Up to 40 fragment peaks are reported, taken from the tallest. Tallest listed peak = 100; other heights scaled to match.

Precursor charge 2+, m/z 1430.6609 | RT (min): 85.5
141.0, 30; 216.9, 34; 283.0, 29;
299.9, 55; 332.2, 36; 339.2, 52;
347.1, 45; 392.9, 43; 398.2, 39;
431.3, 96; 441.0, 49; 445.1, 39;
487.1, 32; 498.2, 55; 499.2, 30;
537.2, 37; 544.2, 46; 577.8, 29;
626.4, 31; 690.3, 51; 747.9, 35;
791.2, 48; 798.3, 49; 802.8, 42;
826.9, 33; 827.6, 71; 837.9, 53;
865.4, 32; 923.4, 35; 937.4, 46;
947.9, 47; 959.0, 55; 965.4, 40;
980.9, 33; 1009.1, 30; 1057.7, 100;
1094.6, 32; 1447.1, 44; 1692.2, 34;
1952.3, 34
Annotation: 392.9 -> y3; 865.4 -> y7; 798.3 -> y15 2+; 1009.1 -> y19 2+; 299.9 -> b3; 431.3 -> b4; 544.2 -> b5; 283.0 -> b3-NH3; 923.4 -> b9-H2O
Putative peptide: VEAMIQGDPLDPATMVGAQASQEQMDK [fairly confident, 90%]
Modifications: none | Theoretical neutral mass: 2859.3089 Da | Precursor mass error: -0.6 ppm | Share of listed intensity explained: 24%

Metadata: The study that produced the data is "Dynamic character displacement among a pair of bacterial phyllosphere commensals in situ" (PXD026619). Species in the dataset: Rhizobium sp. Leaf68 and Sphingomonas sp. Leaf257. Digestion enzyme: trypsin. Spectra from Orbitrap Fusion, fragmentation method HCD. MS2 resolution: low (0.5 m/z tolerance).